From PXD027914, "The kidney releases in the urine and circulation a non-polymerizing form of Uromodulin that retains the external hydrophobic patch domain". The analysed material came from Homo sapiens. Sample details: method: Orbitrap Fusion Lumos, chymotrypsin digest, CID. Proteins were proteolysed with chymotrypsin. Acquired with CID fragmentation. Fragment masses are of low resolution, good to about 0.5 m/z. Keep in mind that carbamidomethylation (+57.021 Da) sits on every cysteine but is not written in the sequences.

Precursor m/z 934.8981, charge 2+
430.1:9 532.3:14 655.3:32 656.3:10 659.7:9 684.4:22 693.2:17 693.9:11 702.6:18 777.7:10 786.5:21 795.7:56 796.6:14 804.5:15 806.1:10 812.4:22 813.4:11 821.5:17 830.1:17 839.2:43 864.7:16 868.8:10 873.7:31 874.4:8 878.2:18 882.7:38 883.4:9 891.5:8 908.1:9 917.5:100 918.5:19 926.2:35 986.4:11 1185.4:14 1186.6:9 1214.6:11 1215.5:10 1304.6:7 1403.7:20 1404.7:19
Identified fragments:
- y13, 1185.4
- y18++, 806.1
- y20++ +GS, 878.2
- b9, 684.4
- b10 +K, 812.4
- b12 +SS, 986.4
- b17, 1403.7
- b17++, 702.6
- b19++ +GE, 795.7
- b20++ +S, 839.2
- b21++ +S, 882.7
- prec-H2O++, 926.2
- b10 iso1, 813.4
- y13 iso1, 1186.6
- b17 iso1, 1404.7
Ranking:
1. GGGSSSGGHKSSSSGSVGESSS (99%)
Modifications: none | Molecular formula: C69H113N25O36 | Theoretical neutral mass: 1867.7780 Da | Share of listed intensity explained: 44% | Cleavages seen: 9 of 21 | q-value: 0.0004 | Organism: Homo sapiens | Observed mass: 1867.782 Da